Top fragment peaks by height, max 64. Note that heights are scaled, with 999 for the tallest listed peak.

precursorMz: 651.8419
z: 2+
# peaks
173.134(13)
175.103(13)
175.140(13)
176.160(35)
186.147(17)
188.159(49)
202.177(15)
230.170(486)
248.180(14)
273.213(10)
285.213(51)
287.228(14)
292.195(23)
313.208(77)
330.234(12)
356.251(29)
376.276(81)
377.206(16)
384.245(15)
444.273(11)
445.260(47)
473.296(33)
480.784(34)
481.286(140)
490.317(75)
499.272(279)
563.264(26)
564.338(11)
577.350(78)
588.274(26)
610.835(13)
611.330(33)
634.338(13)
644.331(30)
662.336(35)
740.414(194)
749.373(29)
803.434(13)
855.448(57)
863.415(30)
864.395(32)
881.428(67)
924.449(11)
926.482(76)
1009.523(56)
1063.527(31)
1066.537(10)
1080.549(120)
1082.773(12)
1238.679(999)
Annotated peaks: tag ion 230.170, y1 376.276, b1 377.206, b2-64 384.245, y2-17 473.296, y2 490.317, b3-64 499.272, b3 563.264, y3 577.350, b4-64 662.336, y4 740.414, y5 855.448, b6-64 863.415, y6 926.482
Assignment: (tmt)-M(ox)ADYSNK(tmt)
Confidence in the match: 99%
Elemental formula: C50[13C]8H93N11[15N]2O18S | Precursor error: +0.1 ppm | Explained intensity: 41% | Backbone bonds with an ion: 6 of 6 | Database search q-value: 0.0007 | Species: Homo sapiens | Measured neutral mass: 1301.669 Da

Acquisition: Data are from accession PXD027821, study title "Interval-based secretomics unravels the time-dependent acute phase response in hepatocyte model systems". The sample is from Homo sapiens. Sample details: material: secretome (cell culture supernatant). The protease used was trypsin. Spectra from Q Exactive.